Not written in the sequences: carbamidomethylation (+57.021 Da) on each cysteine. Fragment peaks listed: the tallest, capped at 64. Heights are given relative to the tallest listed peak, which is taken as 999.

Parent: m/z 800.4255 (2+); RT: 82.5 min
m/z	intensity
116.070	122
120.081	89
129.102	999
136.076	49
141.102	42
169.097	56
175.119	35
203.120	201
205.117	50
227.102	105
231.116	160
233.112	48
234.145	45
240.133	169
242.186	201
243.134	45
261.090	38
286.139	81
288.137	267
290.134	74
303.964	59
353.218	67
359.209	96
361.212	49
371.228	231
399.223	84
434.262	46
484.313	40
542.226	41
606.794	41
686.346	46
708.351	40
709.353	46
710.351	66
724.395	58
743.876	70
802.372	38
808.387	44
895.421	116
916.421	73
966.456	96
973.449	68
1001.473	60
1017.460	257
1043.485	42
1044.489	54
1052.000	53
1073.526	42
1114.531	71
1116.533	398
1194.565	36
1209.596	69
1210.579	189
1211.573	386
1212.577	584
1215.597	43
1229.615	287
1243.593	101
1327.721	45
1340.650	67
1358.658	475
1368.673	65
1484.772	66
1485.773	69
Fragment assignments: y1 116.070; y5 542.226; y7 802.372; y8 916.421; y9 1017.460; y10 1116.533; y11 1229.615; y12 1358.658; y13^2 743.876; b2 242.186; b3 371.228; b4 484.313; b13 1484.772; y12-18 1340.650; b3-18 353.218; imm(F) 120.081; b13 isotope 1485.773
Ranked matches:
- LKEIVTNFLAGFEP, carrying a sodium ion in place of a proton (+21.982 Da) at an undetermined site, 0.90
Protein match: ATP synthase F(1) complex subunit alpha, mitochondrial (Atp5f1a, Q03265); Taxon: Mus musculus

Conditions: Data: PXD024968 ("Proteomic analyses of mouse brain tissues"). The origin of the sample is Mus musculus. Proteins were digested with trypsin. Data were collected with HCD fragmentation on Q Exactive HF.